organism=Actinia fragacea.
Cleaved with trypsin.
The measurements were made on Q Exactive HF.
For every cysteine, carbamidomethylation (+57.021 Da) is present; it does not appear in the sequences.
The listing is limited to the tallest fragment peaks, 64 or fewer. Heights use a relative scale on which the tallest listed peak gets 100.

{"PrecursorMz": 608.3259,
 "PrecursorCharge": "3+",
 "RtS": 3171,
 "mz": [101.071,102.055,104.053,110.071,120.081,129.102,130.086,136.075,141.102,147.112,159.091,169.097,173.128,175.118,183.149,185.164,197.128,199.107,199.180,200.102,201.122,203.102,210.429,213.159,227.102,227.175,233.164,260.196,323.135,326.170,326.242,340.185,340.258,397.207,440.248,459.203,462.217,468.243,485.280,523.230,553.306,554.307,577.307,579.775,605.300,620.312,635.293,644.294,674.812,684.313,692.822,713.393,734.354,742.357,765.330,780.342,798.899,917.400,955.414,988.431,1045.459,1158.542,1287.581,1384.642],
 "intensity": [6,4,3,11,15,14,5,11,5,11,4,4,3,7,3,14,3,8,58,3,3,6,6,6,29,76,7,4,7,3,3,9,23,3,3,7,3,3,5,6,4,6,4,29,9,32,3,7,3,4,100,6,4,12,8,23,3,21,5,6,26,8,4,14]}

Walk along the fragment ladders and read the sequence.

The precursor sits at m/z 608.3259 with charge 3+, so the neutral mass is 1821.956 Da.

Beginning at water plus a proton (19.018), read the y ions from the C-terminus:
y1 175.118: +156.100 = R
y 620.312: +445.194 = a gap, left open
y 780.342: +160.030 = C(+57.02)
y 917.400: +137.058 = H
y 988.431: +71.031 = A
y 1045.459: +57.028 = G
y 1158.542: +113.083 = L/I
y 1287.581: +129.039 = E
y 1384.642: +97.061 = P
Last y ion to whole peptide (MH+): 438.32 = a gap, left open

b ladder as read from the N-terminus, with a proton (1.007) as the base:
b2 227.175: +226.168 = tentatively L/I + L/I
b3 340.258: +113.083 = L/I

Joining the ladders at b 340.258 and y 1384.642: 99.07 = V

Sequence with mass gaps: <gap 226.168>LVPELGAHC<gap 445.194>R. Any L could be I.

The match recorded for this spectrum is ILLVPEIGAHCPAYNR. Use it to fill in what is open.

Gap 226.168 -> IL (226.168)
Gap 445.194 -> PAYN (445.196)
Its calculated mass is 1821.956 Da, and the precursor gives 1821.956.

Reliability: firm, 99%
Fragment assignments: 692.822 -> y12^2, 227.175 -> b2, 199.180 -> a2, 620.312 -> y5, 227.102 -> int. PE, 579.775 -> y10^2, 1045.459 -> y9, 340.258 -> b3, 780.342 -> y6, 917.400 -> y7, 185.164 -> int. LV-28, 1384.642 -> y12, 742.357 -> y13^2, 110.071 -> immonium H, 136.075 -> immonium Y, 340.185 -> int. PEI, 605.300 -> int. PEIGAH, 199.107 -> int. PE-28, 1158.542 -> y10, 175.118 -> y1, 644.294 -> y11^2, 459.203 -> y7^2, 213.159 -> int. LV, 523.230 -> y9^2, 988.431 -> y8, 141.102 -> int. PA-28, 169.097 -> int. PA, 1287.581 -> y11, 102.055 -> immonium E, 684.313 -> y12-17^2, 798.899 -> y14^2, 397.207 -> int. PEIG, 468.243 -> int. PEIGA, 326.170 -> int. VPE, 197.128 -> int. VP, 635.293 -> y11-18^2, 326.242 -> int. LLV